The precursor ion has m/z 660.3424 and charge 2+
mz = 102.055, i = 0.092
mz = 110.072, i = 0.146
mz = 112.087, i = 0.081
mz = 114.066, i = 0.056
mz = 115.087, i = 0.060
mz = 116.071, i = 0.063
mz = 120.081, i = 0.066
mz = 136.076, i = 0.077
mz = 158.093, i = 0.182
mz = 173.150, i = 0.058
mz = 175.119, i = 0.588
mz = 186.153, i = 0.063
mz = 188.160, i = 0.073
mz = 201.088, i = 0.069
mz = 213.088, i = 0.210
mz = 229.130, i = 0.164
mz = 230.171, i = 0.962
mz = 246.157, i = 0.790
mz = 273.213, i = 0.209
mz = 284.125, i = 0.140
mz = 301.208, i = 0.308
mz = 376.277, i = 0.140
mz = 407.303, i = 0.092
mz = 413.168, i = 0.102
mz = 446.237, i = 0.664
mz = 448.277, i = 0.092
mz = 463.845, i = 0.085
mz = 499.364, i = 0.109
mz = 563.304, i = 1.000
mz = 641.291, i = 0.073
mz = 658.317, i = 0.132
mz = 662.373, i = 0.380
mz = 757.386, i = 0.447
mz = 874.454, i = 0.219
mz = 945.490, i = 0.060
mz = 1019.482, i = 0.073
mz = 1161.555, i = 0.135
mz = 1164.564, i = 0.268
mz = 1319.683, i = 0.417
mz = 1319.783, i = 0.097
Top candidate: [+229.1629]-AFDVPDAEAR
Estimated probability: 0.99
Modified residues: a TMT 6/10/11-plex tag on the N-terminus; Calculated mass: 1318.6720 Da; Share of listed intensity explained: 83%; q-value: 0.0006; Stretches of unproven order: P5-D6
What each peak is:
563.30	b3
230.17	tag ion
246.16	y2
446.24	y4
175.12	y1
757.39	y7
1319.68	parent
662.37	b4
301.21	b1
874.45	b6
213.09	internal-PD
273.21	a1
158.09	y1-NH3
229.13	y2-NH3
284.13	internal-PDA
658.32	y6
413.17	internal-PDAE
102.06	immonium E
448.28	b2
112.09	immonium R-NH3
641.29	y6-NH3
1019.48	y9
201.09	internal-AE
120.08	immonium F
945.49	b7

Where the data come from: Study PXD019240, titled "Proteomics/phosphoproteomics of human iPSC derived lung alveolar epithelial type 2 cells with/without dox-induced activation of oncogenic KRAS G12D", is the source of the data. The specimen is from Homo sapiens. Sample details: strain: iPSC line with NKX2-1 GFP and SFTPC tdTomato reporters; material: iPSC-derived alveolar epithelial type 2 cells; genotype: doxycycline-inducible KRAS G12D in AAVS1; extract: whole proteome; tmt mix: doxycycline vs vehicle. Digestion enzyme: trypsin. The data come from Q Exactive HF-X. Fragment peaks have been charge-reduced to 1+ wherever their charge could be determined.